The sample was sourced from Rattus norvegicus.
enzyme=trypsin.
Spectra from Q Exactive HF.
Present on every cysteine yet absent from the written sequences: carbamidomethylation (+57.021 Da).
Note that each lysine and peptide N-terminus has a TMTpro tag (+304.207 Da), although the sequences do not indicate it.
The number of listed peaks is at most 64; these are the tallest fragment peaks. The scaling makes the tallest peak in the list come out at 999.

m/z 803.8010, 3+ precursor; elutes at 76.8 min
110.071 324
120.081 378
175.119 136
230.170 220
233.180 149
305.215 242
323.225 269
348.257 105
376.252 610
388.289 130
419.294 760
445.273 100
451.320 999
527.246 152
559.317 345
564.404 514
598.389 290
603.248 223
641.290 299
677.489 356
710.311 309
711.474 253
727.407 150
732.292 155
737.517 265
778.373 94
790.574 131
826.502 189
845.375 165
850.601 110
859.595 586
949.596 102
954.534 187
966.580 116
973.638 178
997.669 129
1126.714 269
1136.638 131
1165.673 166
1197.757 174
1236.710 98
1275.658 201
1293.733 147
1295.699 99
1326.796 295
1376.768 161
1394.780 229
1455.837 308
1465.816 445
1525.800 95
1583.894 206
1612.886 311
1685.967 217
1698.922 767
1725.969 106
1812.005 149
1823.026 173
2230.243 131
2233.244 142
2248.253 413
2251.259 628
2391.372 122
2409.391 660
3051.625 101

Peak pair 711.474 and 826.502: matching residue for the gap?
A gap of 115.028 fits aspartate (D), residue mass 115.027.

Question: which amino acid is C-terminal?
Lysine, written K.

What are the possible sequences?
KLFEAEEQDLFK
How sure: secure, 99%

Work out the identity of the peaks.
120.081 [imm. F] | 305.215 [tag ion] | 451.320 [y1] | 598.389 [y2] | 711.474 [y3] | 737.517 [b1] | 826.502 [y4] | 850.601 [b2] | 997.669 [b3] | 1126.714 [b4] | 1197.757 [b5] | 1326.796 [b6] | 1455.837 [b7] | 1583.894 [b8] | 1698.922 [b9] | 1812.005 [b10] | 2409.391 [prec]

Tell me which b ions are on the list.
b1, b2, b3, b4, b5, b6, b7, b8, b9 and b10.

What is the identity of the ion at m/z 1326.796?
At m/z 1326.796 the ion is b6, which denotes the first 6 residues (KLFEAE), charge 1+.